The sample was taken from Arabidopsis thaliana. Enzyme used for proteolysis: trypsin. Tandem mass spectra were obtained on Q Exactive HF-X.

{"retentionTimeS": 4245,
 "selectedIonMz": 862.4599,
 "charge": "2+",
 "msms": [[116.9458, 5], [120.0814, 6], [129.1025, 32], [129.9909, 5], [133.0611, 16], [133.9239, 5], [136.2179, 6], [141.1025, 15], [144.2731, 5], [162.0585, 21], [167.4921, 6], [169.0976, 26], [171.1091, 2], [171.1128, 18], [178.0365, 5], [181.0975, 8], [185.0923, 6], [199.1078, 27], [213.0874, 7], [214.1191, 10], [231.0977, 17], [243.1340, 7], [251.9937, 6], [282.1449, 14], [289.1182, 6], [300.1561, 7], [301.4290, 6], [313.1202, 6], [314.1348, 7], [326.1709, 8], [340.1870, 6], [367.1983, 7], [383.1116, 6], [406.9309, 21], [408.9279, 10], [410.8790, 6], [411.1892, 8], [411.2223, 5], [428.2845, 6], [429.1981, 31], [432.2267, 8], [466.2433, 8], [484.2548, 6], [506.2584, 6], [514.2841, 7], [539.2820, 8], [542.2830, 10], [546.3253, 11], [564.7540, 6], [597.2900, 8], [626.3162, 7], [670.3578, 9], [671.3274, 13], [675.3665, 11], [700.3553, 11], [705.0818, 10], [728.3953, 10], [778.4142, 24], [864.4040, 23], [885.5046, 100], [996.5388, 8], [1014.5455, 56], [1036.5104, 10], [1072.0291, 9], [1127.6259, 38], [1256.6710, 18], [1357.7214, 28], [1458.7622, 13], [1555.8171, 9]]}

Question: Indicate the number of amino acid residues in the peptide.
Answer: 16 residues long.

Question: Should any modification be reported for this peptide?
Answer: Negative.

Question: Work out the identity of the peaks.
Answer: 129.1025 (y1-H2O), 141.1025 (a2), 169.0976 (b2), 171.1128 (int PT-CO), 181.0975 (int PT-H2O), 199.1078 (int PT), 213.0874 (int TE-H2O), 231.0977 (int TE), 243.1340 (int EI), 282.1449 (int PTT-H2O), 300.1561 (int PTT), 340.1870 (int IEP), 367.1983 (b4), 411.2223 (int PIEA), 429.1981 (int PTTE), 539.2820 (int PIEAQ), 542.2830 (int PTTEI), 546.3253 (y5), 597.2900 (b6), 626.3162 (int PIEAQS), 670.3578 (y12-H2O++), 671.3274 (int PTTEIE), 675.3665 (y6), 778.4142 (y14++), 885.5046 (y8), 996.5388 (y9-H2O), 1014.5455 (y9), 1127.6259 (y10), 1256.6710 (y11), 1357.7214 (y12), 1458.7622 (y13), 1555.8171 (y14)

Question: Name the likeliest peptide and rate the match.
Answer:
1. PAPTTEIEPIEAQSLK (secure)

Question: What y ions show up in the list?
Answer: y5, y6, y8, y9, y10, y11, y12, y13 and y14.

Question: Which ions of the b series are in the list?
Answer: b2, b4 and b6.

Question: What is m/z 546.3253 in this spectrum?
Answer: The peak at m/z 546.3253 is assigned to y5, which represents the last 5 residues (AQSLK), charge 1+.